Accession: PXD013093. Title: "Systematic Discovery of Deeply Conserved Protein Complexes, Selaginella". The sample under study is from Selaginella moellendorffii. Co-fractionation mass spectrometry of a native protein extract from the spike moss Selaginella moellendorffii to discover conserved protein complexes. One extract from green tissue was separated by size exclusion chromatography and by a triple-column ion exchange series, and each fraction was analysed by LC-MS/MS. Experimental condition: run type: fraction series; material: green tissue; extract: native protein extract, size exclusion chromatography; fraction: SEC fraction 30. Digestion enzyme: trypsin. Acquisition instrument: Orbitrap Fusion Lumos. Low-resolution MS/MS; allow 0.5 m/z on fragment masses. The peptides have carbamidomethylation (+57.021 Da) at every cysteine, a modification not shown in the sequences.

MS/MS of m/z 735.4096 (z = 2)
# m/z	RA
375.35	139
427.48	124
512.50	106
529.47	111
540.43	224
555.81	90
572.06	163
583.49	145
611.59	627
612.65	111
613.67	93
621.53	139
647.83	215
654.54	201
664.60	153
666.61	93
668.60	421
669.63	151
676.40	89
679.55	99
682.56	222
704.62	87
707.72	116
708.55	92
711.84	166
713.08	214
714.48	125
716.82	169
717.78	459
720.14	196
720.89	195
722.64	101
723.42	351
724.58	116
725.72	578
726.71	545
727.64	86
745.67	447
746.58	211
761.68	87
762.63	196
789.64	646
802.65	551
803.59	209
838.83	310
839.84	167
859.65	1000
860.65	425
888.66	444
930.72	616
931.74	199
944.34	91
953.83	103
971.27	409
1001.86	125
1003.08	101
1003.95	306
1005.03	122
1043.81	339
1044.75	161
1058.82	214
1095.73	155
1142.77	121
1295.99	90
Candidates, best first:
#1 DLVVLAGGPSWTVR	very high
Elemental formula: C67H108N18O19
Precursor error: +0.6 ppm
Intensity explained: 49%
Protein: Peroxidase (SELMODRAFT_104905, D8RZ04)
Taxon: Selaginella moellendorffii
Neutral mass: 1468.805 Da
Peaks accounted for: 375.35 [y3+], 745.67 [y6+], 802.65 [y7+], 859.65 [y8+], 930.72 [y9+], 1043.81 [y10+], 1142.77 [y11+], 572.06 [y11++], 621.53 [y12++], 427.48 [b4+], 540.43 [b5+], 611.59 [b6+], 668.60 [b7+], 725.72 [b8+], 1095.73 [b11+], 1295.99 [b13+], 512.50 [a5+], 583.49 [a6+], 612.65 [b6+ isotope], 669.63 [b7+ isotope], 746.58 [y6+ isotope], 803.59 [y7+ isotope], 860.65 [y8+ isotope], 931.74 [y9+ isotope], 1044.75 [y10+ isotope]